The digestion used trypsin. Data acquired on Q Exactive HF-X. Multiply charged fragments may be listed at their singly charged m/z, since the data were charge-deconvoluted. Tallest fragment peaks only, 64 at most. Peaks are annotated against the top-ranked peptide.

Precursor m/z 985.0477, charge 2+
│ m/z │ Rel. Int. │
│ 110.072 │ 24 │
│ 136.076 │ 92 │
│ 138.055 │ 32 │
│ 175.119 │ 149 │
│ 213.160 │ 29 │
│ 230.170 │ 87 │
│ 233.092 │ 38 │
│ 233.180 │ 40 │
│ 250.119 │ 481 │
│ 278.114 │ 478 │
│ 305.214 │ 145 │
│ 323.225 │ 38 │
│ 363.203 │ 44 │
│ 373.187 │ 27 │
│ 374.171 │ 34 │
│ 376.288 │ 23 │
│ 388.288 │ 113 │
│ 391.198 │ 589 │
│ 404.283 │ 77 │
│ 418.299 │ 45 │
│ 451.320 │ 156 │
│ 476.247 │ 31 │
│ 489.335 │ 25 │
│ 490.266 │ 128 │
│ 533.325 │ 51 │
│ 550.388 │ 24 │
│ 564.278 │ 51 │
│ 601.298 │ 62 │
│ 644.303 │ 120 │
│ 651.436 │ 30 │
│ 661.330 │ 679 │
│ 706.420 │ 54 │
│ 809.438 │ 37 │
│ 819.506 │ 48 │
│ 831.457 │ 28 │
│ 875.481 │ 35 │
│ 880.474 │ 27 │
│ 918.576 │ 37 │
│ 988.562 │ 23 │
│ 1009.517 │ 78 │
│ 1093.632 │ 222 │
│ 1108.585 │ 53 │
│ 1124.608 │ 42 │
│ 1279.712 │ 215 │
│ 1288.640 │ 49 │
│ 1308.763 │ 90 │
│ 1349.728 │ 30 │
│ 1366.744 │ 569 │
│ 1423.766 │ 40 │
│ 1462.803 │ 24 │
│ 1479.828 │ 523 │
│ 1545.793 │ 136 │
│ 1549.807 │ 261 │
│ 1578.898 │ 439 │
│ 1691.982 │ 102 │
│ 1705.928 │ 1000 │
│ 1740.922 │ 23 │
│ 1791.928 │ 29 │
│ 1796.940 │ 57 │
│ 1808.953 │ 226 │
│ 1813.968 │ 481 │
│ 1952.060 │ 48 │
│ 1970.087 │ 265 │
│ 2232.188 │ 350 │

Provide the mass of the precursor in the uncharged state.
1968.081 Da, which is the difference m/z − 1.00728 multiplied by 2.

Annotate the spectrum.
175.12 → y1 +R
564.28 → y4 +PYE
661.33 → y5 +P
1093.63 → y6 +K[TMTpro]
1279.71 → y7 +W
1366.74 → y8 +S
1479.83 → y9 +L
1578.90 → y10 +V
1691.98 → y11 +I
278.11 → b2 +NY
391.20 → b3 +I
490.27 → b4 +V
1308.76 → b8
644.30 → y5-NH3
1349.73 → y8-NH3
1462.80 → y9-NH3
373.19 → b3-H2O
374.17 → b3-NH3
250.12 → a2
363.20 → a3
213.16 → int IV
706.42 → int SWK[TMTpro]
819.51 → int LSWK[TMTpro]
136.08 → imm(Y)
305.21 → whole tag

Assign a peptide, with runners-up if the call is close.
NYIVLSWK[TMTpro]PPYER 0.99

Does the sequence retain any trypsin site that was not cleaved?
No site was missed.

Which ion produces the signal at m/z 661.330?
The signal at m/z 661.330 corresponds to y5, namely the last 5 residues (PPYER), charge 1+.

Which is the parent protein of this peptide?
Myomesin-1-like (LOC103061972, A0A9F2QWU4), residues 638 to 650.

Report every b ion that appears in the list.
b2, b3, b4 and b8.